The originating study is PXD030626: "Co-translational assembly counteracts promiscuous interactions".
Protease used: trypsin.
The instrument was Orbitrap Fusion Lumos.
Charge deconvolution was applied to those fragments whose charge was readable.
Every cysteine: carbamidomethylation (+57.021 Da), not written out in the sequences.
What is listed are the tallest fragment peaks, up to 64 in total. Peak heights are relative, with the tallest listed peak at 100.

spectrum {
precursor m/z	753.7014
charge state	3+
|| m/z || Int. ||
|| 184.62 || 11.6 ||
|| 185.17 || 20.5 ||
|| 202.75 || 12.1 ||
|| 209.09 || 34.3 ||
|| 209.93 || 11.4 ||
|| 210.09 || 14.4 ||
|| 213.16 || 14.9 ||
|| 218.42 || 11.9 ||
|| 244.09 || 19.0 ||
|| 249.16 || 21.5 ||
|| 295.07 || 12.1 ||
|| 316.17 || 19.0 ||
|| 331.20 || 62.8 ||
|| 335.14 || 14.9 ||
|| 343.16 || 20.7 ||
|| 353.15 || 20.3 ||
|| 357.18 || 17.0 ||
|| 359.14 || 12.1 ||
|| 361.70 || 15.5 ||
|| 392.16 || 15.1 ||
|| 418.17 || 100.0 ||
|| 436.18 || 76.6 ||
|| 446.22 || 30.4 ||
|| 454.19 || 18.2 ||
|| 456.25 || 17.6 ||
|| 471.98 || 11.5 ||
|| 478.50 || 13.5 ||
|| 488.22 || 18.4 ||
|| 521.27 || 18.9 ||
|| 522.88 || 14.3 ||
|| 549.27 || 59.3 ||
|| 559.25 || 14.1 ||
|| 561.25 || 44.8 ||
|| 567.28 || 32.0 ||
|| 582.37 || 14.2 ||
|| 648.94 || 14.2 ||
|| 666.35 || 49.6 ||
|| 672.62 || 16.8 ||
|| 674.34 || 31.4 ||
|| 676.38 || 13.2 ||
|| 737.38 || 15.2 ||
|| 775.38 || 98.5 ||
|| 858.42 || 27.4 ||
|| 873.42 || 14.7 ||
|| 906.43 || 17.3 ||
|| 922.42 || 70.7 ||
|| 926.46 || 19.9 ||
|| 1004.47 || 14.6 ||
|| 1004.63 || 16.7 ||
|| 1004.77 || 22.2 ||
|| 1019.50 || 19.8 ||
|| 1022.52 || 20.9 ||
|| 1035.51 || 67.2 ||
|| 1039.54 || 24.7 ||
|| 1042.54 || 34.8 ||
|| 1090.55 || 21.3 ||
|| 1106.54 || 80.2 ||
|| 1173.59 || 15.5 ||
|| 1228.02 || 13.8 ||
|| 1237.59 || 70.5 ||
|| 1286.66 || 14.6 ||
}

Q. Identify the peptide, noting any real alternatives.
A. (pyro)-QPGSTIVAGDIMAIM(ox)TLDDPSK
Chance of being right: 99%

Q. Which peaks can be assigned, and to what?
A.
* 185.17 = internal-IV-CO
* 209.09 = b2+
* 213.16 = internal-IV
* 244.09 = internal-AGD
* 316.17 = internal-IMA
* 331.20 = y3+
* 335.14 = b4-H2O+
* 343.16 = internal-PGST
* 353.15 = b4+
* 357.18 = internal-AGDI
* 436.18 = b5-H2O+
* 446.22 = y4+
* 454.19 = b5+
* 456.25 = internal-PGSTI
* 549.27 = b6-H2O+
* 561.25 = y5+
* 567.28 = b6+
* 666.35 = b7+
* 674.34 = y6+
* 737.38 = b8+
* 775.38 = y7+
* 858.42 = y8-CH4SO+
* 922.42 = y8+
* 1022.52 = b11+
* 1035.51 = y9+
* 1042.54 = y10-CH4SO+
* 1106.54 = y10+
* 1173.59 = y11-CH4SO+
* 1237.59 = y11+
* 1286.66 = y12-CH4SO+

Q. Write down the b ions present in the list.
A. b2, b4, b5, b6, b7, b8 and b11.